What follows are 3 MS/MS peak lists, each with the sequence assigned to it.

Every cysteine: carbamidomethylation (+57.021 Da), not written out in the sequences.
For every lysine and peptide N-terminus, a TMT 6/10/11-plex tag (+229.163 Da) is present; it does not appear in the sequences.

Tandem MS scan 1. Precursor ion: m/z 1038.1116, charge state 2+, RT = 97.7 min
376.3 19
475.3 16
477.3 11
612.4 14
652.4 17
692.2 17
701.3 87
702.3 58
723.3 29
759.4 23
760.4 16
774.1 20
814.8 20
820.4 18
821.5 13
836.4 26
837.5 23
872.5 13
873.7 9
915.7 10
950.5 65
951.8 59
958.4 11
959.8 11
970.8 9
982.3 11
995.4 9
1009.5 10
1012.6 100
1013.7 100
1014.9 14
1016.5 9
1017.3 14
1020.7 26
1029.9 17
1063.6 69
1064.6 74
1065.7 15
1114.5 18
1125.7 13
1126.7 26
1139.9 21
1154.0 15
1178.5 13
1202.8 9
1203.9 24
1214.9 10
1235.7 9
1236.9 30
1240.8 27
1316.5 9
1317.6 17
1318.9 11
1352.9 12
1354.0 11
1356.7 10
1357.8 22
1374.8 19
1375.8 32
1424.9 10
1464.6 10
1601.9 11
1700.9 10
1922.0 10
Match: TSSFALNLPTLPEVK (confidence 99%)
Precursor error: +0.3 ppm
Species: Homo sapiens
Precursor neutral mass: 2074.209 Da
Annotation:
| m/z | ion |
|---|---|
| 376.3 | y1 +K |
| 475.3 | y2 +V |
| 701.3 | y4 +PE |
| 1012.6 | y7 +PTL |
| 1125.7 | y8 +L |
| 1352.9 | y10 +LN |
| 652.4 | b4 |
| 723.3 | b5 +A |
| 836.4 | b6 +L |
| 950.5 | b7 +N |
| 1063.6 | b8 +L |
| 1374.8 | b11 +PTL |
| 1356.7 | b11-18 |
| 1357.8 | b11-17 |
| 477.3 | a3 |
| 1354.0 | y10 M+1 |

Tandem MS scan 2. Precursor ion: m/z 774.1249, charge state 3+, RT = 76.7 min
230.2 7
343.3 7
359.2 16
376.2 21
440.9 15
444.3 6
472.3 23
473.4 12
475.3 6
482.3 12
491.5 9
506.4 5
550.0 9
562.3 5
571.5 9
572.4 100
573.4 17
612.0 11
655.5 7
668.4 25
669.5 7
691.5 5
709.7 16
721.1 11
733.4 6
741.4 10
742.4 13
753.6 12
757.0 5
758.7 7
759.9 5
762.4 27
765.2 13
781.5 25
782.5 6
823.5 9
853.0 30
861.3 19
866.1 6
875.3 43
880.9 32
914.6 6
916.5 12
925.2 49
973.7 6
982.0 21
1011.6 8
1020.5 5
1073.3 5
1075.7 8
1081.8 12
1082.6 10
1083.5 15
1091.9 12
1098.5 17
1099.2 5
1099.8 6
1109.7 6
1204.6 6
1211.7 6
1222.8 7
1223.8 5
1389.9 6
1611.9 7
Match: EIPVLVTQISSTNHPVK (confidence 99%)
Precursor error: -1.7 ppm
Species: Homo sapiens
Precursor neutral mass: 2319.353 Da
Annotation:
| m/z | ion |
|---|---|
| 376.2 | y1 +K |
| 475.3 | y2 +V |
| 572.4 | y3 +P |
| 823.5 | y5 +NH |
| 1011.6 | y7 +ST |
| 506.4 | y7^2 |
| 1098.5 | y8 +S |
| 550.0 | y8^2 |
| 1211.7 | y9 +I |
| 721.1 | y11^2 +TQ |
| 925.2 | y15^2 |
| 982.0 | y16^2 +I |
| 359.2 | b1 +E |
| 472.3 | b2 +I |
| 668.4 | b4 +PV |
| 781.5 | b5 +L |
| 440.9 | b6^2 +V |
| 491.5 | b7^2 +T |
| 1109.7 | b8 +Q |
| 1222.8 | b9 +I |
| 612.0 | b9^2 |
| 655.5 | b10^2 +S |
| 1611.9 | b13 +STN |
| 875.3 | b14^2 +H |
| 691.5 | y4-18 |
| 1204.6 | b9-18 |
| 866.1 | b14-18^2 |
| 914.6 | b15-18^2 |
| 444.3 | a2 |
| 916.5 | y15-17^2 or y15-18^2 |
| 573.4 | y3 M+1 |
| 669.5 | b4 M+1 |
| 782.5 | b5 M+1 |
| 1223.8 | b9 M+1 |

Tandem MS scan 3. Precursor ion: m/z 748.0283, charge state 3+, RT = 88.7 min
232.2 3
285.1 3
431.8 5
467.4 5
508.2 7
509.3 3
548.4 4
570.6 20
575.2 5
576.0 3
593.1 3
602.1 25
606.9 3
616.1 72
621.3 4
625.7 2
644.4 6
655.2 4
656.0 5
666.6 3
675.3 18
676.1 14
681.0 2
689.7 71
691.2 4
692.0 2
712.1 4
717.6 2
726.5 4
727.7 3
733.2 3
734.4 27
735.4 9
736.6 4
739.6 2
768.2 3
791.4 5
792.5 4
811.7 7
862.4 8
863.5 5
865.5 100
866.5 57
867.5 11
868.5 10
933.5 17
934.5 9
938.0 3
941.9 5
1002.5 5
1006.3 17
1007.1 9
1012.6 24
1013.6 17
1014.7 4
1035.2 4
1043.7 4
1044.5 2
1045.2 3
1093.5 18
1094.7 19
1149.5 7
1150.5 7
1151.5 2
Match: FGNADGAACHFPFIFEGR (confidence 99%)
Precursor error: +0.1 ppm
Species: Homo sapiens
Precursor neutral mass: 2241.063 Da
Annotation:
| m/z | ion |
|---|---|
| 232.2 | y2 +GR |
| 508.2 | y4 +FE |
| 621.3 | y5 +I |
| 865.5 | y7 +PF |
| 1012.6 | y8 +F |
| 1149.5 | y9 +H |
| 575.2 | y9^2 |
| 655.2 | y10^2 +C |
| 726.5 | y12^2 +AA |
| 548.4 | b3 +FGN |
| 734.4 | b5 +AD |
| 791.4 | b6 +G |
| 862.4 | b7 +A |
| 1093.5 | b9 +AC |
| 616.1 | b10^2 +H |
| 689.7 | b11^2 +F |
| 1006.3 | b16^2 |
| 933.5 | b8 or y17^2 |
| 509.3 | y4 M+1 |
| 735.4 | b5 M+1 |
| 863.5 | b7 M+1 |
| 866.5 | y7 M+1 |
| 1013.6 | y8 M+1 |

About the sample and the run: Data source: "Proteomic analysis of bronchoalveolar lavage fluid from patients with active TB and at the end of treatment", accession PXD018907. The sample analysed here came from Homo sapiens. Digestion: trypsin. For these measurements the instrument was Orbitrap Fusion Lumos and fragmentation was done by CID. MS2 resolution: low (0.5 m/z tolerance).